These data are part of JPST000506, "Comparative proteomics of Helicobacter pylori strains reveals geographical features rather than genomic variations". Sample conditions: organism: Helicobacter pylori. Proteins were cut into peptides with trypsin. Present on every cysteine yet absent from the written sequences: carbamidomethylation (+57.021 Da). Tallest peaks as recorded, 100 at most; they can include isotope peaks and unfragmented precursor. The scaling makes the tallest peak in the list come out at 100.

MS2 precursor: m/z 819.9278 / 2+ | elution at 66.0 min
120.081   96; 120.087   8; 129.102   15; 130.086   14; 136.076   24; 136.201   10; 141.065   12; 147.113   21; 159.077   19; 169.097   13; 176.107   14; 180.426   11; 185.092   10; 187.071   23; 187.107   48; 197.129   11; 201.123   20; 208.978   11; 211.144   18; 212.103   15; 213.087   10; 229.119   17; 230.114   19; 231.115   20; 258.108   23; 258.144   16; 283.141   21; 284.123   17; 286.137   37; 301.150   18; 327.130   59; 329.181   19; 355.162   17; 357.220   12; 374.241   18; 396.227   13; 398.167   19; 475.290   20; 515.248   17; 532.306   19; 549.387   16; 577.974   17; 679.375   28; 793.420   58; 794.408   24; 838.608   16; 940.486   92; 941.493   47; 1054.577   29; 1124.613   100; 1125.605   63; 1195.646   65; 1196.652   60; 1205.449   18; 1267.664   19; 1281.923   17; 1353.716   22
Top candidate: ADVSAAALFNFGTNLK, probability 0.99
PTMs: none
Bond coverage: 11 of 15
Protein: Bifunctional metallophosphatase/5'-nucleotidase (F7218_01840, A0A7K1NYW2)
Taxon: Helicobacter pylori
Order not shown by the fragments: A1-D2, S4-A5, A7-L8, N14-L15
Fragment annotation: 1124.613 = y10+; 120.081 = imm(F); 940.486 = y8+; 1195.646 = y11+; 1125.605 = y10+ iso1; 1196.652 = y11+ iso1; 793.420 = y7+; 187.107 = internal-VS; 941.493 = y8+ iso1; 286.137 = b3+; 679.375 = y6+; 187.071 = b2+; 1353.716 = y13+; 147.113 = y1+; 475.290 = y4+; 159.077 = a2+; 230.114 = internal-SAA; 329.181 = internal-TNL; 532.306 = y5+; 301.150 = internal-SAAA; 374.241 = y3+; 355.162 = b4-H2O+; 515.248 = b6+; 258.144 = a3+; 212.103 = internal-SAA-H2O; 129.102 = y1-H2O+; 130.086 = y1-NH3+; 169.097 = internal-VS-H2O; 357.220 = y3-NH3+